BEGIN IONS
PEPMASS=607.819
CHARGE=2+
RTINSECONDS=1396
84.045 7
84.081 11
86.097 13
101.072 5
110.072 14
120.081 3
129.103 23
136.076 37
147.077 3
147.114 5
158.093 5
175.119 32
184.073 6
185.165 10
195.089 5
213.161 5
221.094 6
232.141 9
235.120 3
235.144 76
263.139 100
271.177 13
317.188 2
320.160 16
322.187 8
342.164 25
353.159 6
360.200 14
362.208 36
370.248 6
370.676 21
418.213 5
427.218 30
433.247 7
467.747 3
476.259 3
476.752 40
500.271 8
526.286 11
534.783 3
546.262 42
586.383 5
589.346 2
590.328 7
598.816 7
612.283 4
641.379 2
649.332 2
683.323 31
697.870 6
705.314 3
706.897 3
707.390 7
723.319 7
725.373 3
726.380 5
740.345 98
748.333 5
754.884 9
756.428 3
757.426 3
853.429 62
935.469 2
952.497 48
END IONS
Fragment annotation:
| m/z | ion |
|---|---|
| 84.045 | immonium E-H2O |
| 86.097 | immonium L/I |
| 101.072 | immonium Q |
| 110.072 | immonium H |
| 136.076 | immonium Y |
| 147.077 | y(1) |
| 185.165 | internal VL-CO |
| 195.089 | internal GH |
| 213.161 | internal VL |
| 235.144 | a(2) |
| 263.139 | b(2) |
| 342.164 | y(6)²⁺ |
| 360.200 | y(3) |
| 362.208 | b(3) |
| 370.676 | y(7)²⁺ |
| 418.213 | y(8)-H2O²⁺ |
| 427.218 | y(8)²⁺ |
| 467.747 | y(9)-H2O²⁺ |
| 476.752 | y(9)²⁺ |
| 526.286 | y(10)²⁺ |
| 534.783 | b(10)²⁺ |
| 546.262 | y(5) |
| 598.816 | p-H2O²⁺ |
| 683.323 | y(6) |
| 723.319 | y(7)-NH3 |
| 740.345 | y(7) |
| 853.429 | y(8) |
| 935.469 | y(9)-NH3 |
| 952.497 | y(9) |
Proposed sequence: YVVLGHGEGRQ, probability 0.99
Modifications: none | Chemical formula: C53H83N17O16 | Calculated mass: 1213.6204 Da | Intensity explained: 76% | Bonds covered: 8 of 10 | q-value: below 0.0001 | Observed mass: 1213.623 Da | Order not fixed by the main ion series: G7-E8, G9-R10

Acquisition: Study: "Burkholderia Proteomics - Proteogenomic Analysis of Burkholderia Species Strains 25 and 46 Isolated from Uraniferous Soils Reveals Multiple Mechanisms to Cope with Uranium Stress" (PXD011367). The sample was obtained from Burkholderia sp. H5.7(2011). Conditions of this sample: strain: SRS-46; genome: SAMN08567954; material: cells; treatment: untreated (no uranium); dose: 0 µM uranium; time: 1 day; medium: 4 M medium with 0.04% yeast extract. Proteolysis: trypsin. MS/MS acquired on Q Exactive.